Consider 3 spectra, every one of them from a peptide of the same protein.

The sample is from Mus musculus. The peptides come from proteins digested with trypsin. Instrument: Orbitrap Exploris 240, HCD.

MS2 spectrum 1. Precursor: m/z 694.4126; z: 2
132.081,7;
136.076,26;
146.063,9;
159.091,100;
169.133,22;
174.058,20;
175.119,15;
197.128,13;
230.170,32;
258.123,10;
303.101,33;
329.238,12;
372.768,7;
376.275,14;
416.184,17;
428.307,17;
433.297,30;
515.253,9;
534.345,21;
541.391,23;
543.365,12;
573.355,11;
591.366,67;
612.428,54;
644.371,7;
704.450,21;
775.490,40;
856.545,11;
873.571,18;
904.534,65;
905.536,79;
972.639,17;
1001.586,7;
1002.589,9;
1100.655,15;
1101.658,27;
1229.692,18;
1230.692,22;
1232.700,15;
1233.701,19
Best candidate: [+42.0106]-MELVEVLK[+229.1629]R (confidence 0.99)
Ion assignments: 146.063: a1, 174.058: b1, 175.119: y1, 230.170: intact tag, 303.101: b2, 372.768: y4 2+, 416.184: b3, 515.253: b4, 543.365: y7 2+, 856.545: y5-NH3, 873.571: y5, 972.639: y6

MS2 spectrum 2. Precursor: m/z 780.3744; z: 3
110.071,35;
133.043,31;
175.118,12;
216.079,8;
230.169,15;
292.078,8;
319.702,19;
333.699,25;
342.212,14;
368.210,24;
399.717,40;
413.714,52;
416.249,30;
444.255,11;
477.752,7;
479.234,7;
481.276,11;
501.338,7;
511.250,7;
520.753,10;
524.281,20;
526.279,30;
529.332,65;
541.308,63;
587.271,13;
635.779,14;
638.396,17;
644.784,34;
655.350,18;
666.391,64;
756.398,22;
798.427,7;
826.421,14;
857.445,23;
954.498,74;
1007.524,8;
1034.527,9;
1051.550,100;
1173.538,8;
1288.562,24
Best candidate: [+229.1629]-WLHC[+57.0215]MTDDPPTTNPPTAR (confidence 0.99)
Ion assignments: 110.071: imm. H, 133.043: imm. C(cam), 175.118: y1, 230.169: intact tag, 292.078: int(C[+57.0215]M), 333.699: b3 2+, 413.714: b4 2+, 416.249: b1, 444.255: y4, 477.752: y9 2+, 479.234: b5 2+, 501.338: a2, 511.250: int(PPTTN), 520.753: b6-H2O 2+, 524.281: y5-NH3, 526.279: y10 2+, 529.332: b2, 541.308: y5, 587.271: b7 2+, 635.779: b8-H2O 2+, 638.396: a3, 644.784: b8 2+, 655.350: y6, 666.391: b3, 756.398: y7, 798.427: a4, 826.421: b4, 857.445: y8, 954.498: y9, 1034.527: y10-NH3, 1051.550: y10, 1173.538: b7, 1288.562: b8

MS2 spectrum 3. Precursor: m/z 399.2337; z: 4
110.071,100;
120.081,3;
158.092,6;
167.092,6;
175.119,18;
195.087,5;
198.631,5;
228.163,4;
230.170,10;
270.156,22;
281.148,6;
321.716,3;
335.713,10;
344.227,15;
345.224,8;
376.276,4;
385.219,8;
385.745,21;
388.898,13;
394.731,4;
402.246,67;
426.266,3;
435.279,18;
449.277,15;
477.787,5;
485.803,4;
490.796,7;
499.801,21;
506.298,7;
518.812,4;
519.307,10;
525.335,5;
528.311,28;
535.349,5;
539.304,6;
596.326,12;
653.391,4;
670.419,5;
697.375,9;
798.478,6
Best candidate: [+229.1629]-RGVQQVTGHGGLR (confidence 0.99)
Ion assignments: 110.071: imm. H, 158.092: y1-NH3, 167.092: int(GH-CO), 175.119: y1, 195.087: int(GH), 230.170: intact tag, 270.156: y5 2+, 335.713: b4 2+, 345.224: y3, 385.219: y4-NH3, 394.731: parent-H2O 4+, 402.246: y4, 426.266: b2-NH3, 449.277: b6 2+, 490.796: b7-H2O 2+, 499.801: b7 2+, 519.307: b8-H2O 2+, 525.335: b3-NH3, 528.311: b8 2+, 539.304: y5, 596.326: y6, 653.391: b4-NH3, 670.419: b4, 697.375: y7, 798.478: b5

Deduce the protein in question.
NADH dehydrogenase [ubiquinone] 1 alpha subcomplex subunit 12 (Ndufa12, Q7TMF3).

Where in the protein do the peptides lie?
MELVEVLKR (1-9), RGVQQVTGHGGLR (9-21), WLHCMTDDPPTTNPPTAR (89-106).

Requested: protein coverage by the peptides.
That is 39 of 145 residues, so 27%.